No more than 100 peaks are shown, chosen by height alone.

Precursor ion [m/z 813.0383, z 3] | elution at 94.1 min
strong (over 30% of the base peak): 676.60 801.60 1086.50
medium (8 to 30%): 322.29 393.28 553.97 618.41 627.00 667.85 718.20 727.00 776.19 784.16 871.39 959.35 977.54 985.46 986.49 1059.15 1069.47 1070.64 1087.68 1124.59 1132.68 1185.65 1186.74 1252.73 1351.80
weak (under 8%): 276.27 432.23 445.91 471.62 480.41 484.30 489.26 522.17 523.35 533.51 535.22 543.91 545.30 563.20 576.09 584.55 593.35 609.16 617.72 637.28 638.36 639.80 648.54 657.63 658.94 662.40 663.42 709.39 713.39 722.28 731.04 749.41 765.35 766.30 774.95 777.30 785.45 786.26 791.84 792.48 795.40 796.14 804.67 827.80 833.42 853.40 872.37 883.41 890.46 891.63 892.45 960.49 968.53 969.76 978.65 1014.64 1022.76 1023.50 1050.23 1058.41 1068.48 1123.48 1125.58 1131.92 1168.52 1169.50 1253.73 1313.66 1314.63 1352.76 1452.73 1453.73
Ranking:
* [TMT6plex]-MATENGGSFQVTNSM[Oxidation]DEAFR [99%]
Calculated mass: 2436.0889 Da
Explained intensity: 55%
Cleavages seen: 13 of 19
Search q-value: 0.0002
Protein: ornithine carbamoyltransferase (PAPYR_676, M4QW99)
Location: 258-277
Organism: Paratrimastix pyriformis
What each peak is: 322.29 -> y2, 393.28 -> y3, 432.23 -> b2, 593.35 -> y10++, 627.00 -> b10++, 637.28 -> y5, 638.36 -> y5 iso1, 662.40 -> b4, 663.42 -> b4 iso1, 676.60 -> b11++, 727.00 -> b12++, 731.04 -> y12++, 784.16 -> b13++, 833.42 -> b6, 853.40 -> y7-H2O, 871.39 -> y7, 890.46 -> b7, 891.63 -> b7 iso1, 977.54 -> b8, 978.65 -> b8 iso1, 985.46 -> y8, 986.49 -> y8 iso1, 1068.48 -> y9-H2O, 1069.47 -> y9-NH3, 1070.64 -> y9-NH3 iso1, 1086.50 -> y9, 1087.68 -> y9 iso1, 1124.59 -> b9, 1125.58 -> b9 iso1, 1185.65 -> y10, 1186.74 -> y10 iso1, 1252.73 -> b10, 1253.73 -> b10 iso1, 1313.66 -> y11, 1351.80 -> b11, 1352.76 -> b11 iso1, 1452.73 -> b12, 1453.73 -> b12 iso1

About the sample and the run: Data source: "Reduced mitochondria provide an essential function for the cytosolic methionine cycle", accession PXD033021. The sample analysed here came from Paratrimastix pyriformis. Sample conditions: material: cells; tmt channels: differential centrifugation subcellular fractions (LOPIT). The protein sample was treated with trypsin for digestion. Instrument and fragmentation method: Orbitrap Fusion, CID. Fragment m/z values are accurate only to about 0.5.